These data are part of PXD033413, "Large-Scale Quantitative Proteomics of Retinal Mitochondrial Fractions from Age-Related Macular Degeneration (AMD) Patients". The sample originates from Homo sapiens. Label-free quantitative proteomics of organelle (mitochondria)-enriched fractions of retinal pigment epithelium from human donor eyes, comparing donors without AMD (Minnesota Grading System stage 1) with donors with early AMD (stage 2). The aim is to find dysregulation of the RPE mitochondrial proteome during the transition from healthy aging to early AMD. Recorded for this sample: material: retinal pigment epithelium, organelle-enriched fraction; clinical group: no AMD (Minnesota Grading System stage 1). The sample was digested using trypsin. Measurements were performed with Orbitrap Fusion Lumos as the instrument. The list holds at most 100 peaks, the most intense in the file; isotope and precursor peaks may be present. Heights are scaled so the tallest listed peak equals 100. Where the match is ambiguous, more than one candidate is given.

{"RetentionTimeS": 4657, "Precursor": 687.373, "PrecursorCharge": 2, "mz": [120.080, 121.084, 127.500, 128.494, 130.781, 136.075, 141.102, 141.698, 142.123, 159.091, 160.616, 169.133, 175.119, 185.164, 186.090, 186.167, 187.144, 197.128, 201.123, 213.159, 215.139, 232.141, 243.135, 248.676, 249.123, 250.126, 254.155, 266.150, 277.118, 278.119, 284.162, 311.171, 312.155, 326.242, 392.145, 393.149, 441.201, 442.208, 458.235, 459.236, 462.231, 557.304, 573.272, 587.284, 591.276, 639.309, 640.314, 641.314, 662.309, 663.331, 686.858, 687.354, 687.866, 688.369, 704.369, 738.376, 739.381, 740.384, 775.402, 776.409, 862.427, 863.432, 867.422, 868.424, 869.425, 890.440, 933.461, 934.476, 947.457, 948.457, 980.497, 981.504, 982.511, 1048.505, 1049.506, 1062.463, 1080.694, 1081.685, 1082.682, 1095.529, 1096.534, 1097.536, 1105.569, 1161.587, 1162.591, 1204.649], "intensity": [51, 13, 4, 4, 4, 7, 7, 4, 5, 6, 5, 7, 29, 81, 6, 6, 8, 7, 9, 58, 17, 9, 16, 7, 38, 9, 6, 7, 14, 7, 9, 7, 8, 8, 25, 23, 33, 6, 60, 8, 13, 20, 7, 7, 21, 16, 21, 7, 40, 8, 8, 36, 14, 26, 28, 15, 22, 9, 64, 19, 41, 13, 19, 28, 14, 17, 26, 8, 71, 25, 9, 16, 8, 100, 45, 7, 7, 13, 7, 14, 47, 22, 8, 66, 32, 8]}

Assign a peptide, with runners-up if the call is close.
#1 VIITGDAFVPGER	0.99

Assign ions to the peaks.
175.119 (y1) | 458.235 (y4) | 557.304 (y5) | 704.369 (y6) | 775.402 (y7) | 890.440 (y8) | 947.457 (y9) | 1048.505 (y10) | 1161.587 (y11) | 213.159 (b2) | 326.242 (b3) | 185.164 (a2) | 169.133 (int(VP-CO)) | 187.144 (int(IT-CO)) | 197.128 (int(VP)) | 215.139 (int(IT)) | 120.080 (imm F) | 121.084 (imm F isotope) | 186.167 (a2 isotope) | 459.236 (y4 isotope) | 776.409 (y7 isotope) | 948.457 (y9 isotope) | 1049.506 (y10 isotope) | 1162.591 (y11 isotope)
Looks chimeric with: FEDLEVSTFER, charge 2, m/z 686.32; its peaks: 277.118 (b2) | 392.145 (b3) | 639.309 (y5) | 738.376 (y6) | 867.422 (y7) | 980.497 (y8) | 1095.529 (y9)